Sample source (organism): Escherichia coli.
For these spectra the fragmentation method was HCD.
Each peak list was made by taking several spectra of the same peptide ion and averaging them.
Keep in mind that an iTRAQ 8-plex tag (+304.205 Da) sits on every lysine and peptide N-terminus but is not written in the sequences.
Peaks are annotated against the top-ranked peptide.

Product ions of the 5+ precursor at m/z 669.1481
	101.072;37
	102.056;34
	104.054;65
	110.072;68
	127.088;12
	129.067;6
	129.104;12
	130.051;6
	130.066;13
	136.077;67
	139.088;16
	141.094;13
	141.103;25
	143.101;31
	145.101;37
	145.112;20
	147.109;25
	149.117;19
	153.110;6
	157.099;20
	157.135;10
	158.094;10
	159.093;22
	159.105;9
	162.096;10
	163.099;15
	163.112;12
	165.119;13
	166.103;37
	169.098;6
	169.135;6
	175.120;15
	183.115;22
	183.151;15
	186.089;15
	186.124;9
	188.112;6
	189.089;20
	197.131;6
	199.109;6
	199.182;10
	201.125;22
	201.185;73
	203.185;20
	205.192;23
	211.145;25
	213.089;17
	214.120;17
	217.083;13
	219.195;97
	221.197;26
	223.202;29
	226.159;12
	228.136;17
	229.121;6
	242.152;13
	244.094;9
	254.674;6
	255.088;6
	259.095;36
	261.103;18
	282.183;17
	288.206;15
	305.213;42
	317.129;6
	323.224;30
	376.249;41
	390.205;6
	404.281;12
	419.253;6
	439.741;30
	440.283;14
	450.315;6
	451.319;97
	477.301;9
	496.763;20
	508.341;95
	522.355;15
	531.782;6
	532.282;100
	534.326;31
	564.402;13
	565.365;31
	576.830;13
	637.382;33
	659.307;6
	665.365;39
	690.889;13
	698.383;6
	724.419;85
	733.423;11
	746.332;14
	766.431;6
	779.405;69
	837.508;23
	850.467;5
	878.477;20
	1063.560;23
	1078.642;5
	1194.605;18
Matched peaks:
* 101.072 = immonium Q
* 102.056 = immonium E
* 104.054 = immonium M
* 226.159 = y1++
* 228.136 = internal VGA
* 242.152 = internal GAL
* 254.674 = y2++
* 305.213 = intact tag
* 317.129 = internal NAM
* 376.249 = b1
* 419.253 = y5++
* 451.319 = y1
* 477.301 = b2
* 508.341 = y2
* 534.326 = b3
* 637.382 = y3
* 665.365 = b4
* 724.419 = y4
* 766.431 = y12-NH3++
* 779.405 = b5
* 837.508 = y5
* 850.467 = a6
* 878.477 = b6
* 1063.560 = b8
* 1078.642 = y8
* 1194.605 = b9
Peptide call: ATGMNVNAMLSGPMGGDQQVGALISEGK
Match probability: 99%
Runners-up: none in contention
Modifications: only the fixed ones
Elemental formula: C126[13C]14H237N39[15N]2O46S3
Calculated monoisotopic mass: 3340.7039 Da
Species: Escherichia coli